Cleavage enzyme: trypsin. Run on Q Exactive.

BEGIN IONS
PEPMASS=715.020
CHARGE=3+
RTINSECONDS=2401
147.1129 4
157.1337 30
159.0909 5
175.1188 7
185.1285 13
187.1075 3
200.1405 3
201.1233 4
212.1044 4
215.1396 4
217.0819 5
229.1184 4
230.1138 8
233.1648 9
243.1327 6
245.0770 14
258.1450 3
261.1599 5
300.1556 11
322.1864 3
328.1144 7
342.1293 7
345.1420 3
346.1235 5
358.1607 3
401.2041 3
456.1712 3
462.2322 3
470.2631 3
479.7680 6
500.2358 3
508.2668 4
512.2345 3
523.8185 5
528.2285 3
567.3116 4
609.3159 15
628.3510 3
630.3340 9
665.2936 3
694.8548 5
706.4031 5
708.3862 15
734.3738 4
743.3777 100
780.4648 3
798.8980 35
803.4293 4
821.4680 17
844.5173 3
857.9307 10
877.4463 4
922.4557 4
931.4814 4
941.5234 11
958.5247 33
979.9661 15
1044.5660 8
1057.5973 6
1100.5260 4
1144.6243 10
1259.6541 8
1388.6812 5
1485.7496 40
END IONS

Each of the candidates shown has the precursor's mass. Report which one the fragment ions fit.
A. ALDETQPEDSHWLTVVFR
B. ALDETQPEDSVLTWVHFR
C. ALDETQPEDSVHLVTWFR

C

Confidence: confident, 99%
Matched peaks:
ion	m/z
a2	157.1337
imm(W)	159.0909
y1	175.1188
b2	185.1285
int SV	187.1075
int VT	201.1233
int TQ-H2O	212.1044
int DE-CO	217.0819
int LD	229.1184
int TQ	230.1138
int DE	245.0770
b3	300.1556
y2	322.1864
int DET-H2O	328.1144
int PED	342.1293
int DET	346.1235
int LDE	358.1607
y7²⁺	479.7680
y3	508.2668
b5-H2O	512.2345
int PEDSV	528.2285
y4	609.3159
y10²⁺	630.3340
int PEDSVH	665.2936
y11²⁺	694.8548
y5	708.3862
y12-H2O²⁺	734.3738
y12²⁺	743.3777
y13-NH3²⁺	798.8980
y6	821.4680
y14²⁺	857.9307
y15²⁺	922.4557
y7	958.5247
y16²⁺	979.9661
y8	1057.5973
y9	1144.6243
y10	1259.6541
y11	1388.6812
y12	1485.7496